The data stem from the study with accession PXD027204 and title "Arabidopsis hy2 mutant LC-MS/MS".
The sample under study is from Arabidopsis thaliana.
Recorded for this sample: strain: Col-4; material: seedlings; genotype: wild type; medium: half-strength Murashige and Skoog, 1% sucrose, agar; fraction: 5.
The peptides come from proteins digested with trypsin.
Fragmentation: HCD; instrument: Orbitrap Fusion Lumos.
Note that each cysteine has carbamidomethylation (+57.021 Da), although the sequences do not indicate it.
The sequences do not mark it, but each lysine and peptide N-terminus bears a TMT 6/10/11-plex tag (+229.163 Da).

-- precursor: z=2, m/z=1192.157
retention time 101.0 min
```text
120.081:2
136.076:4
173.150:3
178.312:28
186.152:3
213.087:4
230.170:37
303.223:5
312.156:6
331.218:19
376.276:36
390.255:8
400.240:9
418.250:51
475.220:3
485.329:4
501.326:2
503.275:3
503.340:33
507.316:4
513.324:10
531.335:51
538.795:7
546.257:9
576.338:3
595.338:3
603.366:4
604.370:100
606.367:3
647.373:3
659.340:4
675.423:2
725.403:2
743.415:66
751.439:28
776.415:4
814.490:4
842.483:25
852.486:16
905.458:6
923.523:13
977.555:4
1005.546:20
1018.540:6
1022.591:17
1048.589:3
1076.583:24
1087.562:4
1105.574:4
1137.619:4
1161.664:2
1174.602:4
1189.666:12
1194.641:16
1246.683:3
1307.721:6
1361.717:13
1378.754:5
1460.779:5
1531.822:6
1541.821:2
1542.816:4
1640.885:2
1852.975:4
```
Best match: TSLPDVYAIGDVATFPMK (0.99)
Formula: C104[13C]8H177N21[15N]2O31S; Bond coverage: 16 of 17; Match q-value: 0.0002; Order not fixed by the main ion series: P4-D5
Explained peaks:
y1	376.276
y2	507.316
y3	604.370
y4	751.439
y5	852.486
y6	923.523
y7	1022.591
y8	1137.619
y9	1194.641
y10	1307.721
y11	1378.754
y12	1541.821
y13	1640.885
y15	1852.975
b1	331.218
b2	418.250
b3	531.335
b5	743.415
b6	842.483
b7	1005.546
b8	1076.583
b9	1189.666
b10	1246.683
b11	1361.717
b12	1460.779
b13	1531.822
y17-NH3(2+)	1018.540
b2-H2O	400.240
b3-H2O	513.324
b5-H2O	725.403
a1	303.223
a2	390.255
a3	503.340
a6	814.490
a7	977.555
a8	1048.589
PD internal	213.087
PDV internal	312.156
PDVY internal	475.220
PDVYA internal	546.257
PDVYAI internal	659.340
immonium F	120.081
immonium Y	136.076
whole tag	230.170
y12 isotope	1542.816